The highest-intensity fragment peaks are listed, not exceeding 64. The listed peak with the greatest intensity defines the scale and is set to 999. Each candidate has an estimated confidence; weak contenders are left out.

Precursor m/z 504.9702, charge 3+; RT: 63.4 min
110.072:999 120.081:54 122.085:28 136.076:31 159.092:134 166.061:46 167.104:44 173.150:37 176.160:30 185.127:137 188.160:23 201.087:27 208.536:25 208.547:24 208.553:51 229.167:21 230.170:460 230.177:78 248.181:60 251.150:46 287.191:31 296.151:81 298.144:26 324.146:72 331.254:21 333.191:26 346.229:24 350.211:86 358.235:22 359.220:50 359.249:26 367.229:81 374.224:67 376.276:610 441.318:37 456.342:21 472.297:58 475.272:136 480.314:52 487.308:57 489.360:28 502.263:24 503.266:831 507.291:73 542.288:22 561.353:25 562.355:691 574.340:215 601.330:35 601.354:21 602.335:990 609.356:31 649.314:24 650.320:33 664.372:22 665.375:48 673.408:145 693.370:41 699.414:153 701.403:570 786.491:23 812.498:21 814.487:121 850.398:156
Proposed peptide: [+229.1629]-GSEVVIHWK[+229.1629], 99%
Modifications: a TMT 6/10/11-plex tag on the N-terminus and a TMT 6/10/11-plex tag on K9
Elemental formula: C65[13C]8H115N15[15N]2O17
Calculated mass: 1511.8866 Da
Error: +1.4 ppm
Matched intensity: 79%
Species: Homo sapiens
Measured neutral mass: 1511.889 Da
Residues whose order the peaks leave open: none
Fragment ions:
110.072 999 immonium H
120.081 54 ?
122.085 28 ?
136.076 31 ?
159.092 134 immonium W
166.061 46 ?
167.104 44 ?
173.150 37 ?
176.160 30 ?
185.127 137 ?
188.160 23 ?
201.087 27 ?
208.536 25 ?
208.547 24 ?
208.553 51 ?
229.167 21 ?
230.170 460 tag ion
230.177 78 ?
248.181 60 ?
251.150 46 internal IH
287.191 31 b1
296.151 81 internal HW-28
298.144 26 ?
324.146 72 internal HW
331.254 21 ?
333.191 26 ?
346.229 24 a2
350.211 86 y3^2
358.235 22 ?
359.220 50 ?
359.249 26 y1-17
367.229 81 ?
374.224 67 b2
376.276 610 y1
441.318 37 ?
456.342 21 ?
472.297 58 ?
475.272 136 a3
480.314 52 ?
487.308 57 ?
489.360 28 ?
502.263 24 ?
503.266 831 b3
507.291 73 ?
542.288 22 ?
561.353 25 ?
562.355 691 y2
574.340 215 a4
601.330 35 ?
601.354 21 ?
602.335 990 b4
609.356 31 ?
649.314 24 ?
650.320 33 ?
664.372 22 ?
665.375 48 ?
673.408 145 a5
693.370 41 ?
699.414 153 y3
701.403 570 b5
786.491 23 a6
812.498 21 y4
814.487 121 b6
850.398 156 ?

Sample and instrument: The sample was sourced from Homo sapiens. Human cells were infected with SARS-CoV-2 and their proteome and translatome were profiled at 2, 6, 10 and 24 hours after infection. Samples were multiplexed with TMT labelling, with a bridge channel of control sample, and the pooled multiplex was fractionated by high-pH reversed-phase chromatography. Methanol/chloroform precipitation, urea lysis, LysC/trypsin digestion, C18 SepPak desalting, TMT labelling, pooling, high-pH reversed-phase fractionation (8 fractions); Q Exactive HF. Sample details: run type: fraction series; material: cells; fraction: 6. The proteins had been digested by trypsin. Fragment spectra were generated by HCD and measured on Q Exactive HF.